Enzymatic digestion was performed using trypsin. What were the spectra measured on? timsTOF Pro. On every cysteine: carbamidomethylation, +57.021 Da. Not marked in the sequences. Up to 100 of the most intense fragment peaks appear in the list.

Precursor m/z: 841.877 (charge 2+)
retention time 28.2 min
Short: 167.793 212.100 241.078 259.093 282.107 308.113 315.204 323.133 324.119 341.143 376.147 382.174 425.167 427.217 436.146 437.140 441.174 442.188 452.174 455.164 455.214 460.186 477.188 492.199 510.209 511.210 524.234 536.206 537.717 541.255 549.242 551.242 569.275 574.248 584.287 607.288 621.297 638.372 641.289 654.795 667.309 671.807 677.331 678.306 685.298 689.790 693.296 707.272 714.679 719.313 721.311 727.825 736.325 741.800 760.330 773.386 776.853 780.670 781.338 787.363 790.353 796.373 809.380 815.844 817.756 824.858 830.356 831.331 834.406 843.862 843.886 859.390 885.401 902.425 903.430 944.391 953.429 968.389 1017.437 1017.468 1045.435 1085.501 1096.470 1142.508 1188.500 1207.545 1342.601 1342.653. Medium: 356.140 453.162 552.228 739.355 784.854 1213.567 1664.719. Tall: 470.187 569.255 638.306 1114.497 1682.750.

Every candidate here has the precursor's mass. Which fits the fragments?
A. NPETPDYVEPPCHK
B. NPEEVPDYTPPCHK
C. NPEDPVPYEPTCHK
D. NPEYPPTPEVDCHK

The answer is B. Per candidate, the matched b and y ions number 11 for A, 20 for B, 6 for C and 6 for D.

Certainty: confident, 99%
Matched peaks:
b2: 212.100
int EE: 259.093
b3-H2O: 323.133
b3-NH3: 324.119
b3: 341.143
int PDY: 376.147
b4-H2O: 452.174
b4-NH3: 453.162
int PEEV: 455.214
b4: 470.187
int PPCH: 492.199
y4-NH3: 524.234
y4: 541.255
y9-NH3 2+: 549.242
b5-H2O: 551.242
b5-NH3: 552.228
b5: 569.255
int PDYTP: 574.248
y10 2+: 607.288
y5: 638.306
y11 2+: 671.807
y12-NH3 2+: 727.825
y12 2+: 736.325
y6: 739.355
b7: 781.338
y13 2+: 784.854
y7-NH3: 885.401
y7: 902.425
y7 isotope: 903.430
b8: 944.391
y8: 1017.437
b9: 1045.435
y9-H2O: 1096.470
y9: 1114.497
b10: 1142.508
y10: 1213.567
y11: 1342.601
parent: 1682.750